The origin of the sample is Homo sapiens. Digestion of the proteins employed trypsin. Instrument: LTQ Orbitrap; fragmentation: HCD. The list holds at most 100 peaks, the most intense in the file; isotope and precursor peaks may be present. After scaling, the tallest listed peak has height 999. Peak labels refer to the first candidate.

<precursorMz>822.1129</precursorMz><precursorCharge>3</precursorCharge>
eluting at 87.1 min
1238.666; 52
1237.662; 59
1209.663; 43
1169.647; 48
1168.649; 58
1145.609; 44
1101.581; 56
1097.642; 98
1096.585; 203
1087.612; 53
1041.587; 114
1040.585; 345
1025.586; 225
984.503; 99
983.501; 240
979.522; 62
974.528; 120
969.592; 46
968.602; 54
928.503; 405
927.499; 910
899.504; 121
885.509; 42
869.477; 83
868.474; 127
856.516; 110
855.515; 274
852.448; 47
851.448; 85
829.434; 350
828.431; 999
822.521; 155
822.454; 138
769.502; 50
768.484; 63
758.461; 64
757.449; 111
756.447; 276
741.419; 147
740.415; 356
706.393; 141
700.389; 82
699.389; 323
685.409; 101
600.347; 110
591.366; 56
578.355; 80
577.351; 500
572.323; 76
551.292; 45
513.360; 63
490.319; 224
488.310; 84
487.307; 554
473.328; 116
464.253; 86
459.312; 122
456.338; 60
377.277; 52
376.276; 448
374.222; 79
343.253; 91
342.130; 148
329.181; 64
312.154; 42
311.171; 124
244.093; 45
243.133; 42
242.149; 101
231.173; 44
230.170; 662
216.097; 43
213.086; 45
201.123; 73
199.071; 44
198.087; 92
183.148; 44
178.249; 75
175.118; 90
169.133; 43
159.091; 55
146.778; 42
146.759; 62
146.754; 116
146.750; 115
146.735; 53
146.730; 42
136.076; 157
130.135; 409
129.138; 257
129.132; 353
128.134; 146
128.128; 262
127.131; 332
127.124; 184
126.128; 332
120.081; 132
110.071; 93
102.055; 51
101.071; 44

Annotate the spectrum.
mz,ion
101.071,immonium Q
102.055,immonium E
126.128,reporter ion
127.124,reporter ion
127.131,reporter ion
128.128,reporter ion
128.134,reporter ion
129.132,reporter ion
129.138,reporter ion
130.135,reporter ion
136.076,immonium Y
198.087,QS-H2O internal
201.123,SI internal
213.086,PD internal
216.097,QS internal
230.170,whole tag
231.173,whole tag M+1
242.149,LQ internal
244.093,DQ internal
311.171,LQS-H2O internal
329.181,LQS internal
342.130,PDE internal
374.222,b2
376.276,y1
377.277,y1 M+1
459.312,a3
487.307,b3
488.310,b3 M+1
490.319,y2
577.351,y3
578.355,y3 M+1
699.389,b5
700.389,b5 M+1
740.415,y4
741.419,y4 M+1
828.431,b6
829.434,b6 M+1
851.448,y5-NH3
852.448,y5-NH3 M+1
868.474,y5
869.477,y5 M+1
899.504,a7
927.499,b7
928.503,b7 M+1
983.501,y6
984.503,y6 M+1
1040.585,b8
1041.587,b8 M+1
1096.585,y7
1168.649,b9
1169.647,b9 M+1
1209.663,y8
1237.662,b10-H2O
1238.666,b10-H2O M+1

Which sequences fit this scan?
[TMT6plex]-SGIPDEVLQSILDQYSNK[TMT6plex] (high)

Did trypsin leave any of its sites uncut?
There are none.

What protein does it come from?
Zinc finger protein 281 (ZNF281, Q9Y2X9), residues 600 to 617.

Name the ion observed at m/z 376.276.
The peak at m/z 376.276 is the ion y1, which here means the last residue (K), charge 1+.